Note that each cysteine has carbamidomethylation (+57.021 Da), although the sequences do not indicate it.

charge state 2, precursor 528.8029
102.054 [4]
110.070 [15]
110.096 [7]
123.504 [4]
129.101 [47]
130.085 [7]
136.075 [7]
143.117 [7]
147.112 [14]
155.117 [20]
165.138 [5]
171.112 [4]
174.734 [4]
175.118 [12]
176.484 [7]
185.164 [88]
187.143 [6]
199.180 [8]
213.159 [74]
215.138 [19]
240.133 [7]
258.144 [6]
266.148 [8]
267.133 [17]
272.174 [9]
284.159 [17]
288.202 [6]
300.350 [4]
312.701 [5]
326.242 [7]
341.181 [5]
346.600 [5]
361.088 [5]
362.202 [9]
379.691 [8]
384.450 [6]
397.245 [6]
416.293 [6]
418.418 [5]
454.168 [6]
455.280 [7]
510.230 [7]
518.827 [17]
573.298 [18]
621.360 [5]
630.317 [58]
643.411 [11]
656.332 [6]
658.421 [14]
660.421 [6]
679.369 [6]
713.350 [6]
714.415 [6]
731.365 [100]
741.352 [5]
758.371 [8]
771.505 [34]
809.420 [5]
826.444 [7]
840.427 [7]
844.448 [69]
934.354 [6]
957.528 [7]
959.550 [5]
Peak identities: 129.101 y1-H2O; 130.085 y1-NH3; 147.112 y1; 185.164 a2; 187.143 IT-CO internal; 213.159 b2; 215.138 IT internal; 326.242 b3; 362.202 y4; 573.298 y6; 630.317 y7; 713.350 y8-H2O; 731.365 y8; 826.444 y9-H2O; 844.448 y9; 957.528 y10
ID: VLITGPNGTGK (0.99)
Mods: none; Precursor error: -5.9 ppm; Share of listed intensity explained: 58%; Cleavages seen: 7 of 10; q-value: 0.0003; From protein: Two component, sigma54 specific, transcriptional regulator, Fis family (Fjoh_5047, A5F9S0); Location: 165-175; Precursor neutral mass: 1055.591 Da; Residues the ladder does not order: P6-N7, G8-G10

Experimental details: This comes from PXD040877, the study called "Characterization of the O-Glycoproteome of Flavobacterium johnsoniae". The sample was sourced from Flavobacterium johnsoniae UW101. The sample: strain: UW101; material: soluble fraction; extract: SDS-PAGE gel bands, trypsin digest. Protein cleavage by trypsin. Recorded on Orbitrap Fusion Lumos.